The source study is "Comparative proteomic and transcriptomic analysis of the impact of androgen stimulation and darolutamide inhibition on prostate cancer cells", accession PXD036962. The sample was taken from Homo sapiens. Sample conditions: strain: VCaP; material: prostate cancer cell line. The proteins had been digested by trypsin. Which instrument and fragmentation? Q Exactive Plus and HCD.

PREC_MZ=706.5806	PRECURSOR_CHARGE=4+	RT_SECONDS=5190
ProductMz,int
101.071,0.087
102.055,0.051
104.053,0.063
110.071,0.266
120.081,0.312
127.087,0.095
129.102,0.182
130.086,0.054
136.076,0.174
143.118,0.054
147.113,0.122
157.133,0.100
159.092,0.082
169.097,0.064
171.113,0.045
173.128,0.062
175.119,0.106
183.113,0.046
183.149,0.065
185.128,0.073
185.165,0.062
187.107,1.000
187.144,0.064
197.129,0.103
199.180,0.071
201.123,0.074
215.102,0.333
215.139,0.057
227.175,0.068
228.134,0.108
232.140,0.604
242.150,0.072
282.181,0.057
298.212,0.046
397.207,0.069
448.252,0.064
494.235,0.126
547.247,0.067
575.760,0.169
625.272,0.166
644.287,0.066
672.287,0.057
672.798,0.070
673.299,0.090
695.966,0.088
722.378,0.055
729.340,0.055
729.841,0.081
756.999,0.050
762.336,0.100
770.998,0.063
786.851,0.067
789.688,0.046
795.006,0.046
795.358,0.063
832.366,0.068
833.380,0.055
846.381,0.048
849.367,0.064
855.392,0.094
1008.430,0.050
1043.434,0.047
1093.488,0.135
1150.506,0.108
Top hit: VLC(cam)VQIAGLC(cam)HDLGHGPFSHMFDGR
Confidence: 90%
Modified residues: carbamidomethylation on C3 and carbamidomethylation on C10; Calculated monoisotopic mass: 2822.3203 Da; Mass error: -9.6 ppm; Protein match: Deoxynucleoside triphosphate triphosphohydrolase SAMHD1 (SAMHD1, Q9Y3Z3); Location: 196-220; Organism: Homo sapiens; Neutral mass: 2822.293 Da; Peptide ends: one end was not made by the enzyme
Peaks accounted for: {"101.071": "Imm-Q", "104.053": "Imm-M", "110.071": "Imm-H", "120.081": "Imm-F", "175.119": "y(1)", "185.165": "a(2)", "232.140": "y(2)", "242.150": "IAG internal", "494.235": "y(4)", "547.247": "y(9)^2+", "575.760": "y(10)^2+", "625.272": "y(5)", "644.287": "y(11)^2+", "672.798": "y(12)^2+", "673.299": "y(12)^2+ 13C", "729.340": "y(13)^2+", "729.841": "y(13)^2+ 13C", "762.336": "y(6)", "786.851": "y(14)^2+", "846.381": "y(15)-H2O^2+", "849.367": "y(7)", "1093.488": "y(9)", "1150.506": "y(10)"}